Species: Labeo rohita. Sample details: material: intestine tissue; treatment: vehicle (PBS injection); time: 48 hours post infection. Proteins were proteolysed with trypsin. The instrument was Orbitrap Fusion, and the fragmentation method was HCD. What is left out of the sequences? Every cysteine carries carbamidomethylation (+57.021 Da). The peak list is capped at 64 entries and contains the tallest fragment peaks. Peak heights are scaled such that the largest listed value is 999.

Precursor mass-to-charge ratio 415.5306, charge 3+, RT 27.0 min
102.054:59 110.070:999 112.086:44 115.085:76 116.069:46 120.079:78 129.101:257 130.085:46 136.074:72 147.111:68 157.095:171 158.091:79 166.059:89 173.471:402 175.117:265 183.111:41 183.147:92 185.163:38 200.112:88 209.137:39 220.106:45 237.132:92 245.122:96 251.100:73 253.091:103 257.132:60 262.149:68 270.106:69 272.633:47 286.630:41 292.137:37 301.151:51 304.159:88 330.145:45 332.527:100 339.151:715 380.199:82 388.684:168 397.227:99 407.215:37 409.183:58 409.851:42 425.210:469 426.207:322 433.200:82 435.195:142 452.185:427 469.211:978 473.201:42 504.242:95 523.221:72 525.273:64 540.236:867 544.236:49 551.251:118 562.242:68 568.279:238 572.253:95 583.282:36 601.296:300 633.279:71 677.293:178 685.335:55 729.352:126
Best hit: (carb)-RGPDVHDYSR
Chance of being right: 0.85
Also possible: other (confidence 0.15)
Theoretical neutral mass: 1243.5694 Da
Error: +0.5 ppm
Intensity explained: 63%
Bonds covered: 8 of 9
Protein match: Type I cytoskeletal 18 (ROHU_030168, A0A498L7I0)
Measured neutral mass: 1243.570 Da
Peak assignments:
y1 175.117
y2 262.149
y3 425.210
y4 540.236
y5 677.293
y5²⁺ 339.151
y6²⁺ 388.684
b1 200.112
b2 257.132
b4 469.211
b5 568.279
y1-NH3 158.091
y2-NH3 245.122
y5-H2O²⁺ 330.145
b4-NH3 452.185
b5-NH3 551.251
parent-NH3³⁺ 409.851
internal VH-CO 209.137
internal VH 237.132
internal YS 251.100
internal HD 253.091
internal GPD 270.106
immonium H 110.070
immonium R-NH3 112.086
immonium Y 136.074